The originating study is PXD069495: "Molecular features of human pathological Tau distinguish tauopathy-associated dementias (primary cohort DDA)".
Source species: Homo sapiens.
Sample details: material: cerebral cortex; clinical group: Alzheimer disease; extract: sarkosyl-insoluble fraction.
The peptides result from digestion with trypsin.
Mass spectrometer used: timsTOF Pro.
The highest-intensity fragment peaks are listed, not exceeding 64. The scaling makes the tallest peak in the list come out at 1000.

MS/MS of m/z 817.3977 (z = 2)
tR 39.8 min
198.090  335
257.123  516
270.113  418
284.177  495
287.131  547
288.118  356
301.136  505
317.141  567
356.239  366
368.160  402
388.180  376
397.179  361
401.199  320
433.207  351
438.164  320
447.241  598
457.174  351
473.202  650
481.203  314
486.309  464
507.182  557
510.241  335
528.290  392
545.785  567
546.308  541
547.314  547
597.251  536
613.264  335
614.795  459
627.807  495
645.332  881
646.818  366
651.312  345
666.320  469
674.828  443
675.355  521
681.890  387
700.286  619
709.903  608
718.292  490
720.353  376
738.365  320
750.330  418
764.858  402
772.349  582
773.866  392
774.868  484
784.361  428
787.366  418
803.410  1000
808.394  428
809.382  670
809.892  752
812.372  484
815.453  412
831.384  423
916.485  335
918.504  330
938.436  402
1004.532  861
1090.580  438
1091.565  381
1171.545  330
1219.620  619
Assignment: ASEGAQSSLQEVYHK
Assignment confidence: firm
Calculated monoisotopic mass: 1632.7744 Da | Error: +4.0 ppm | Share of listed intensity explained: 29% | Protein: Proteasome subunit alpha type-5 (PSMA5, P28066) | Organism: Homo sapiens | Order not fixed by the main ion series: A1-S2, A5-Q6, H14-K15
Fragment matches: 270.113 = b3-H2O+, 284.177 = y2+, 288.118 = b3+, 447.241 = y3+, 545.785 = y9++, 546.308 = y4+, 613.264 = b7-H2O+, 645.332 = y11++, 675.355 = y5+, 700.286 = b8-H2O+, 718.292 = b8+, 738.365 = y13++, 803.410 = y6+, 808.394 = parent-H2O++, 831.384 = b9+, 916.485 = y7+, 1090.580 = y9+